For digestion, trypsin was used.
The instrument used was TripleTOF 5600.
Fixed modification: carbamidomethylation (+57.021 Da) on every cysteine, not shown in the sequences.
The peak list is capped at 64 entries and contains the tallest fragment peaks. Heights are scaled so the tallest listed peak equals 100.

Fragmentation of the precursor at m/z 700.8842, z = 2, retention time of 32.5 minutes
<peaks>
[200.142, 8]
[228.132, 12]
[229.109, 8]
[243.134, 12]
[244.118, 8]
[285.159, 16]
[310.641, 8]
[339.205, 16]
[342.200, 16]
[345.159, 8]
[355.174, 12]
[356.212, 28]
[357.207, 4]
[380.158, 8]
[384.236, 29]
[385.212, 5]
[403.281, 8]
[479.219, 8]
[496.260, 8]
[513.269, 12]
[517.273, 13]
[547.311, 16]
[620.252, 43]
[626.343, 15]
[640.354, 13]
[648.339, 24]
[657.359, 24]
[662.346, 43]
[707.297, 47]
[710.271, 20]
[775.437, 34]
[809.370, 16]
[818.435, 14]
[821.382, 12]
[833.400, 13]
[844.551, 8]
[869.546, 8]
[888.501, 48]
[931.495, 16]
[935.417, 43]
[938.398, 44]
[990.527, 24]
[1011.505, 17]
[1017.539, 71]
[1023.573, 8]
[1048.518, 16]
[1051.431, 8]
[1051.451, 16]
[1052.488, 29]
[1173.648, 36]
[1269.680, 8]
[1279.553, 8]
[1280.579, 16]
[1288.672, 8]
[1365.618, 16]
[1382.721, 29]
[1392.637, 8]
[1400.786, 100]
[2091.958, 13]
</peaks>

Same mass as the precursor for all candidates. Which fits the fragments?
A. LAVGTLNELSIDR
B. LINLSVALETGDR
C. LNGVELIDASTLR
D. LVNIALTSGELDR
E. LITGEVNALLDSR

The answer is C, LNGVELIDASTLR. Matched b and y ions stand at 0 for A, 0 for B, 11 for C, 0 for D and 0 for E.

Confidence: 99%
Ions assigned:
200.142 a2
228.132 b2
285.159 b3
342.200 VEL internal
356.212 ELI internal
384.236 b4
496.260 b5-NH3
513.269 b5
547.311 y5
626.343 b6
662.346 y6
775.437 y7
888.501 y8
1017.539 y9
1173.648 y11
1269.680 y12-H2O
1400.786 p